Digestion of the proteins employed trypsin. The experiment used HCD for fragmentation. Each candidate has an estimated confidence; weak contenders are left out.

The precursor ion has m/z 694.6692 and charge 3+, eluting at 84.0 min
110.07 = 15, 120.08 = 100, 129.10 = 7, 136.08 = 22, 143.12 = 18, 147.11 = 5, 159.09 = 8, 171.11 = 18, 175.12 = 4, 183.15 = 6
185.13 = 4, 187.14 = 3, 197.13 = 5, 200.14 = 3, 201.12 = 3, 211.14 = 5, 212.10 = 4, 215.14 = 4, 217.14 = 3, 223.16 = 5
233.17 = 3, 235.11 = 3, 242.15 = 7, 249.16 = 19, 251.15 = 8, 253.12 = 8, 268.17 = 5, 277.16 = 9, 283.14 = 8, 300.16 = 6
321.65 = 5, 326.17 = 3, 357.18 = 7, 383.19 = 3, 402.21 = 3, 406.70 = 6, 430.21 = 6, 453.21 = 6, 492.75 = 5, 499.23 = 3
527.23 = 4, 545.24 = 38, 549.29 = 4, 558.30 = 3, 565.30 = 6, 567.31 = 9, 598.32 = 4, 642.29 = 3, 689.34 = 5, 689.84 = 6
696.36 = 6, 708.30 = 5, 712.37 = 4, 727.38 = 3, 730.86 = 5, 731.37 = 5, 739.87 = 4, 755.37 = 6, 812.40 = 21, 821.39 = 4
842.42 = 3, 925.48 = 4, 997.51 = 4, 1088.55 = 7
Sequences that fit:
1) HLSDPLHTTIFDTFGFFS, 75%
2) none of these, 25%
Observed mass: 2080.986 Da
Peak assignments:
110.07: Imm-H
120.08: Imm-F
223.16: a2
235.11: y2-H2O
251.15: b2
253.12: y2
326.17: internal-DPL
453.21: b4
492.75: b9-H2O++
499.23: internal-FGFF
549.29: b10-H2O++
558.30: b10++
689.34: b12++
689.84: b12++ isotope
730.86: b13-H2O++
731.37: b13-H2O++ isotope
739.87: b13++